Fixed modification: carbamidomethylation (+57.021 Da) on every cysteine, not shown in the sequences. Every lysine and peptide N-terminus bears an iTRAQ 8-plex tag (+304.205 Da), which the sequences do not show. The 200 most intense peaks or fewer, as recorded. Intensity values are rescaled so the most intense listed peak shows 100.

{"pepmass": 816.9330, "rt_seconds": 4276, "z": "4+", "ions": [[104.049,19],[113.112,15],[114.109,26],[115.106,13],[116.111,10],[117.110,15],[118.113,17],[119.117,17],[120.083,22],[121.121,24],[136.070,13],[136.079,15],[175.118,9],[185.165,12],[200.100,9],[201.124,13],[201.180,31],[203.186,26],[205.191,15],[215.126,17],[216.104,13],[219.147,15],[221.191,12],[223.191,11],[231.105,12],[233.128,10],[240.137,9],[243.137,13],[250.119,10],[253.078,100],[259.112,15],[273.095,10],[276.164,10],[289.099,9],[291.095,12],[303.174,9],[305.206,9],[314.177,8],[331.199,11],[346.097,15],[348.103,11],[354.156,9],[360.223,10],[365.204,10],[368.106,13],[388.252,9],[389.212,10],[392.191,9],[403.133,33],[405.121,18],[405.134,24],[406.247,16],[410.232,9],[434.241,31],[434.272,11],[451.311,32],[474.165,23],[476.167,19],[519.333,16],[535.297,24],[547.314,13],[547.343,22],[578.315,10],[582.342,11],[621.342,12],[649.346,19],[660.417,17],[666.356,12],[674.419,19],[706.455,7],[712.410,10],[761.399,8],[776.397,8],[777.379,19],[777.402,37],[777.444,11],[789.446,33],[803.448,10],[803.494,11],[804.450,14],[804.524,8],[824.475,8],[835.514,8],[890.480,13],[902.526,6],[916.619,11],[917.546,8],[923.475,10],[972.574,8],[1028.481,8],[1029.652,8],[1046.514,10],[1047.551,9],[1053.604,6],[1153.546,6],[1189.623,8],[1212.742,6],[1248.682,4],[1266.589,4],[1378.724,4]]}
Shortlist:
1. TENQISSLEAMVQSIEFTQIEMK: fairly confident, 90%
PTMs: only the fixed ones
Formula: C127[13C]14H234N34[15N]2O47S2
Theoretical neutral mass: 3263.6879 Da
Error: +4.6 ppm
Bonds covered: 8 of 22
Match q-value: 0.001
Measured neutral mass: 3263.703 Da
Order not fixed by the main ion series: T1-E2, S6-F17, T18-Q19, I20-E21
Identified fragments:
104.049: M immonium
113.112: reporter ion
114.109: reporter ion
115.106: reporter ion
116.111: reporter ion
117.110: reporter ion
118.113: reporter ion
119.117: reporter ion
121.121: reporter ion
451.311: y1
535.297: b2
582.342: y2
621.342: a3
649.346: b3
777.402: b4
824.475: y4
890.480: b5
1046.514: b7-H2O
1053.604: y6

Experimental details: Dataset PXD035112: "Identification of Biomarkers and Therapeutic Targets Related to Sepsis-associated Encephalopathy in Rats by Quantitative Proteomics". Species: Rattus norvegicus. Sample conditions: strain: Sprague-Dawley; material: whole brain tissue; time: 24 h after surgery; mixed groups: cecal ligation and puncture sepsis and sham surgery. Proteolytic enzyme: trypsin. Instrument for these spectra: TripleTOF 5600.